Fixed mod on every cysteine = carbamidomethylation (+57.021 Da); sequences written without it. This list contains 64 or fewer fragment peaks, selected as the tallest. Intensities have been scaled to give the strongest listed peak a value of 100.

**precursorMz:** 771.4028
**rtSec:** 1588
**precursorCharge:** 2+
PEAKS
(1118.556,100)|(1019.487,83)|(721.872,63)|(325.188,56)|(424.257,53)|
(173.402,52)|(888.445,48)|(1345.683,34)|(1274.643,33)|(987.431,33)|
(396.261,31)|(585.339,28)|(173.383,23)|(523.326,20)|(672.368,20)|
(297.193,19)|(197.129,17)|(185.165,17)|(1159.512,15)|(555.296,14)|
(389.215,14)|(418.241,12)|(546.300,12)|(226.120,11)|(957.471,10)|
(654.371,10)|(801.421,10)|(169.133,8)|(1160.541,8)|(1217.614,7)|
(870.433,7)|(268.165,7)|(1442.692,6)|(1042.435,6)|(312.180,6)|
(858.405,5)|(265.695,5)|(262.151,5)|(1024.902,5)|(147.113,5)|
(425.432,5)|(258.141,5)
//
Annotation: 147.113 = y1; 169.133 = a2; 197.129 = b2; 226.120 = internal-PAG; 258.141 = y2-17; 268.165 = b3; 297.193 = a4; 325.188 = b4; 389.215 = y3; 396.261 = a5; 424.257 = b5; 523.326 = b6; 555.296 = internal-PAGVVM; 585.339 = y5; 654.371 = b7; 672.368 = y6; 721.872 = y14^2; 801.421 = y7; 870.433 = b9; 888.445 = y8; 957.471 = b10; 1019.487 = y9; 1118.556 = y10; 1217.614 = y11; 1274.643 = y12; 1345.683 = y13
Match: VPAGVVMSESPVNQK
Conf.: 0.99
PTMs: none | Formula: C66H112N18O22S | Explained intensity: 77% | Species: Ferrimicrobium acidiphilum | Precursor neutral mass: 1540.791 Da | Peptide ends: one end was not made by the enzyme

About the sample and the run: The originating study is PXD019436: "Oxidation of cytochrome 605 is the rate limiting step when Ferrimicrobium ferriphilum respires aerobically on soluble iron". organism=Ferrimicrobium acidiphilum DSM 19497. Peptides were produced with trypsin as the protease. Acquisition details: instrument Orbitrap Fusion, fragmentation HCD.